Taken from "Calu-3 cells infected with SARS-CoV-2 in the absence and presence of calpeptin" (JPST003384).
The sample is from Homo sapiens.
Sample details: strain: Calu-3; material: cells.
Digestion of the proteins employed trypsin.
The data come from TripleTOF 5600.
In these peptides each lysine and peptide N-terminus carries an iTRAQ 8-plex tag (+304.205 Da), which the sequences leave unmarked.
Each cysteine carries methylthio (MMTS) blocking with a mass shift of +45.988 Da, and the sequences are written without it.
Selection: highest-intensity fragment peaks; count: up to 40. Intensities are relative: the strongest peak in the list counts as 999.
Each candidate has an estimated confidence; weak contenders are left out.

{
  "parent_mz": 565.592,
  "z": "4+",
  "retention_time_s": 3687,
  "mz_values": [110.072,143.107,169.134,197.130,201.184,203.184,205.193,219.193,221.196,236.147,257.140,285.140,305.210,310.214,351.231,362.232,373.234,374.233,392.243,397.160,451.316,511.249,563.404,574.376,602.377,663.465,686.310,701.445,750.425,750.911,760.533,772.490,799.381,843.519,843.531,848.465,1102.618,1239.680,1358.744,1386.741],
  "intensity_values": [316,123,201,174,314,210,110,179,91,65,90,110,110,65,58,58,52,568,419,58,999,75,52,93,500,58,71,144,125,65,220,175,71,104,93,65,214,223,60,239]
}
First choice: SPLVAAMQHFLPVLK, probability 0.99
Formula: C92[13C]14H175N25[15N]2O24S
Share of listed intensity explained: 64%
Cleavages seen: 12 of 14
Annotated peaks:
451.316  y1
663.465  y3
760.533  y4
392.243  b1
602.377  b3
701.445  b4
772.490  b5
843.519  b6
1102.618  b8
1239.680  b9
1386.741  b10
750.425  b11 2+
848.465  b13 2+
574.376  a3
1358.744  a10
169.134  int. PV-CO
197.130  int. PV
397.160  int. MQH
110.072  Imm-H
305.210  tag ion